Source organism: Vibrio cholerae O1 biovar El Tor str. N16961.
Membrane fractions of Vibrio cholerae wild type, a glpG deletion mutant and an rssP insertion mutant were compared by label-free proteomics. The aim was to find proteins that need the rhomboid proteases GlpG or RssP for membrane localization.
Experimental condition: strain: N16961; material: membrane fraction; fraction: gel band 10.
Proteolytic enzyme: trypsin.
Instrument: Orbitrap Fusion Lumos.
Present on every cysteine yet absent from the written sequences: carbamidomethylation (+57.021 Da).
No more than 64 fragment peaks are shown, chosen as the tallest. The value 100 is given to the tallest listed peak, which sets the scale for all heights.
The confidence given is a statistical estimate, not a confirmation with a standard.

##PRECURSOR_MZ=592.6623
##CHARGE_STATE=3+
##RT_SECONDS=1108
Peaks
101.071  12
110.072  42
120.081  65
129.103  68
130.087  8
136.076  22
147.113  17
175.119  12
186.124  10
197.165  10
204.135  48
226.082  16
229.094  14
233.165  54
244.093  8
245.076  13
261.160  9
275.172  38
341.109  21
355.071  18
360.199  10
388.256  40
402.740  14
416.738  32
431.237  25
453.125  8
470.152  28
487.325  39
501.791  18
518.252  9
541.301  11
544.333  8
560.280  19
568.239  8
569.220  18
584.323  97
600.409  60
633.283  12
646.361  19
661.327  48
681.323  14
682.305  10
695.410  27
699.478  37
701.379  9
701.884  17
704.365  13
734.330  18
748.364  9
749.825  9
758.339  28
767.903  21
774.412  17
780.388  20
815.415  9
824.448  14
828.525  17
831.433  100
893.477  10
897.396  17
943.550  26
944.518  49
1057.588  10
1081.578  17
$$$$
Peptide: KIDQPLHLGITEAGGAR
Conf.: firm, 99%
PTMs: none | Elemental formula: C77H130N24O24 | Calculated mass: 1774.9690 Da | Precursor error: -2.2 ppm | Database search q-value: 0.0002 | Species: Vibrio cholerae
Ions assigned:
| m/z | ion |
|---|---|
| 101.071 | immonium Q |
| 110.072 | immonium H |
| 175.119 | y1 |
| 360.199 | y4 |
| 416.738 | b7++ |
| 431.237 | y5 |
| 501.791 | b9++ |
| 560.280 | y6 |
| 646.361 | y13++ |
| 661.327 | y7 |
| 695.410 | b6 |
| 701.379 | y14-H2O++ |
| 701.884 | y14-NH3++ |
| 767.903 | y15++ |
| 774.412 | y8 |
| 824.448 | y16++ |
| 831.433 | y9 |
| 944.518 | y10 |
| 1081.578 | y11 |
Likely interfering peptide: QNDEVIVLAGK, charge 2, m/z 593.33; its peaks: y1 147.113, y2 204.135, y3 275.172, y4 388.256, y5 487.325, y6 600.409, y7 699.478, y8 828.525, y9 943.550, y10 1057.588